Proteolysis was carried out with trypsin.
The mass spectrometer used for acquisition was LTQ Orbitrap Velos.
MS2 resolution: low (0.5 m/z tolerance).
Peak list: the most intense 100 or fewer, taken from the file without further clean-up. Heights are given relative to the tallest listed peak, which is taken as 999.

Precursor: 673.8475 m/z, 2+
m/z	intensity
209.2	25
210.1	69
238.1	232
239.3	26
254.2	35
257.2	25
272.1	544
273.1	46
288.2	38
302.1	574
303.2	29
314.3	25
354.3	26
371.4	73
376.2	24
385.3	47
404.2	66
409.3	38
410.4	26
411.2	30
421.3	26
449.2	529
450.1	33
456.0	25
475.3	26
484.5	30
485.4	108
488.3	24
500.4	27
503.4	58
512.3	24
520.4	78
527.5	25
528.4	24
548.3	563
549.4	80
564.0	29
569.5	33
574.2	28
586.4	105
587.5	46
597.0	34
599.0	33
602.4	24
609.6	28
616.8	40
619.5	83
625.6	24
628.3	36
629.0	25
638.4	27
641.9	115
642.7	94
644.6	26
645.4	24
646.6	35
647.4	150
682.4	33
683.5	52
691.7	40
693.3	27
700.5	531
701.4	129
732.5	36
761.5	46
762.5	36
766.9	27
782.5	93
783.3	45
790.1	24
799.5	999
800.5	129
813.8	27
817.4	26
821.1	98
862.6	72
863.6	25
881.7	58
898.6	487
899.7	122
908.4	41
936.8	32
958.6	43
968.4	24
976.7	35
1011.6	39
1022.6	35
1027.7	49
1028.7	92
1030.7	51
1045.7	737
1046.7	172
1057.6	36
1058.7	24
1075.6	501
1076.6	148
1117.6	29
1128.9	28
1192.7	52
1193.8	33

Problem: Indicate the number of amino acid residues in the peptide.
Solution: Number of residues: 11.

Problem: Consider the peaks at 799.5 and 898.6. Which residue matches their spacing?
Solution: With a residue mass of 99.1, valine (V) matches the gap of 99.1.

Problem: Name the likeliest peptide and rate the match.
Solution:
* (+57.02)-PM(+15.99)FVVNTNVPR (90%)

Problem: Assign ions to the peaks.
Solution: 272.1 [y2 +PR], 371.4 [y3 +V], 485.4 [y4 +N], 586.4 [y5 +T], 700.5 [y6 +N], 799.5 [y7 +V], 898.6 [y8 +V], 1045.7 [y9 +F], 1192.7 [y10 +M(+15.99)], 302.1 [b2 +(+57.02)-PM(+15.99)], 449.2 [b3 +F], 548.3 [b4 +V], 647.4 [b5 +V], 761.5 [b6 +N], 862.6 [b7 +T], 976.7 [b8 +N], 1075.6 [b9 +V], 254.2 [y2-H2O], 354.3 [y3-NH3], 682.4 [y6-H2O], 683.5 [y6-NH3], 782.5 [y7-NH3], 1027.7 [y9-H2O], 958.6 [b8-H2O], 1057.6 [b9-H2O], 421.3 [a3], 619.5 [a5], 450.1 [b3 isotope], 549.4 [b4 isotope], 587.5 [y5 isotope], 701.4 [y6 isotope], 783.3 [y7-NH3 isotope], 800.5 [y7 isotope], 863.6 [b7 isotope], 899.7 [y8 isotope], 1046.7 [y9 isotope], 1076.6 [b9 isotope], 1193.8 [y10 isotope]

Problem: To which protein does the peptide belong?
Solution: Macrophage migration inhibitory factor (MIF, Q1ZZU7), residues 2 to 12.

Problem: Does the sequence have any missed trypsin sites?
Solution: Zero.

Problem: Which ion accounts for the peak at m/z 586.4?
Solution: The ion at m/z 586.4 is y5, corresponding to the last 5 residues (TNVPR), charge 1+.

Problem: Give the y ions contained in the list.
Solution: y2, y3, y4, y5, y6, y7, y8, y9 and y10.